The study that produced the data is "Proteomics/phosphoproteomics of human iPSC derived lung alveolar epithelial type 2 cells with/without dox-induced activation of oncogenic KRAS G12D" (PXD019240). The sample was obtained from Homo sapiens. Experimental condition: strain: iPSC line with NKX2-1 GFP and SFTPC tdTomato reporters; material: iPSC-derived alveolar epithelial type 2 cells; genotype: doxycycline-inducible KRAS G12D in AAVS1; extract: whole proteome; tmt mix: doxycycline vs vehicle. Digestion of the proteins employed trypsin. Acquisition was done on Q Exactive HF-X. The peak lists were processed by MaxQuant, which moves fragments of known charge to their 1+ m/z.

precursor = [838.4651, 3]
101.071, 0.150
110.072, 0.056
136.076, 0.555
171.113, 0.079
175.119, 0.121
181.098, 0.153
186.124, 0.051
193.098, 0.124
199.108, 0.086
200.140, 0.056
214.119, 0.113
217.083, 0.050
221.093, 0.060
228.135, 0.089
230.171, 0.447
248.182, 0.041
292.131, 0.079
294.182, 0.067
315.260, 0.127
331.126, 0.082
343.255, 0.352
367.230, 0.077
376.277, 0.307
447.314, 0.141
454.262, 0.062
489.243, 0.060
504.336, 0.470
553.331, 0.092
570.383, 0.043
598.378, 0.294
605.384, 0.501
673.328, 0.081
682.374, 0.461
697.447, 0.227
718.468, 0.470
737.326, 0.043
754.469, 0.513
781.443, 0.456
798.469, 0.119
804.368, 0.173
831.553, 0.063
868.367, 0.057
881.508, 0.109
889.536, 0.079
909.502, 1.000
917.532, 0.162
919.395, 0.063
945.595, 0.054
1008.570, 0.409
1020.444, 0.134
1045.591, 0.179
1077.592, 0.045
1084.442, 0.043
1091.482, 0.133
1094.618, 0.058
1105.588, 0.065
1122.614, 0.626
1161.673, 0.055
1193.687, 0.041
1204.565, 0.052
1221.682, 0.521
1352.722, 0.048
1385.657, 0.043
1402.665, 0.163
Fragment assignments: [(376.277, "y1 +K[TMT6plex]"), (447.314, "y2 +A"), (504.336, "y3 +G"), (605.384, "y4 +T"), (718.468, "y5 +L"), (831.553, "y6 +I"), (945.595, "y7 +N"), (1161.673, "y9 +SE"), (367.230, "b1 +[TMT6plex]-H"), (454.262, "b2 +S"), (553.331, "b3 +V"), (682.374, "b4 +E"), (781.443, "b5 +V"), (909.502, "b6 +Q"), (1008.570, "b7 +V"), (1122.614, "b8 +N"), (1221.682, "b9 +V"), (1352.722, "b10 +M"), (1105.588, "b8-NH3"), (881.508, "a6"), (1094.618, "a8"), (1193.687, "a9"), (186.124, "internal VN-CO"), (200.140, "internal VQ-CO"), (214.119, "internal VN"), (217.083, "internal SE"), (228.135, "internal VQ"), (331.126, "internal SEN"), (101.071, "immonium Q"), (110.072, "immonium H"), (230.171, "cleaved tag")]
Leading candidate: [TMT6plex]-HSVEVQVNVMSENILTGAK[TMT6plex] (confidence 0.99)
Molecular formula: C103[13C]8H187N27[15N]2O34S; Calculated mass: 2512.3725 Da; Mass error: +0.4 ppm; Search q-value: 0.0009; Organism: Homo sapiens; Measured neutral mass: 2512.373 Da